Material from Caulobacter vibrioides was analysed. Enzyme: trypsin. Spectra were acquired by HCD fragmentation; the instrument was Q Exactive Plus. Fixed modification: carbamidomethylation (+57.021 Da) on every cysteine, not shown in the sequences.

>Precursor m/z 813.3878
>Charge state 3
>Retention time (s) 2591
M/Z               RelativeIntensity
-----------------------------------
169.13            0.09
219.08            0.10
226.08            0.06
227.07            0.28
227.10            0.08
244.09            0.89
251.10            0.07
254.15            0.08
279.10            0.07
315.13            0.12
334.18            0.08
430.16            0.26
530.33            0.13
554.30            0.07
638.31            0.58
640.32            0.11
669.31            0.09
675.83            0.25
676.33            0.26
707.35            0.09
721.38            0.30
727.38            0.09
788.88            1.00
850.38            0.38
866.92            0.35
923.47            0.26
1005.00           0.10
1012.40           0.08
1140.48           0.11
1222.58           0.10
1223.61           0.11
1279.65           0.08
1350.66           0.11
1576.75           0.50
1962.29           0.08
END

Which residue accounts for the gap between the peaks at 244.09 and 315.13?
Observed 71.04, residue mass 71.04, matched to alanine (A).

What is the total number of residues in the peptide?
21 residues long.

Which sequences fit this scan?
1) DQADYIGVPEAGPFKPDHYRY, 0.99

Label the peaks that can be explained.
638.31 is y4, 850.38 is y6, 1222.58 is y9, 640.32 is y10++, 1350.66 is y11, 675.83 is y11++, 1576.75 is y13, 788.88 is y13++, 866.92 is y15++, 923.47 is y16++, 1005.00 is y17++, 244.09 is b2, 315.13 is b3, 430.16 is b4, 226.08 is b2-H2O, 227.07 is b2-NH3, 227.10 is int PE, 251.10 is int DY-CO, 254.15 is int GVP, 279.10 is int DY, 334.18 is int YIG, 669.31 is int PDHYR, 676.33 is y11++ isotope

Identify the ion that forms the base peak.
m/z 788.88 is labelled y13++, which refers to the last 13 residues (PEAGPFKPDHYRY), charge 2+.

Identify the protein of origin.
Adenosylhomocysteinase (ahcY, Q9ABH0), residues 443 to 463.

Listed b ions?
b2, b3 and b4.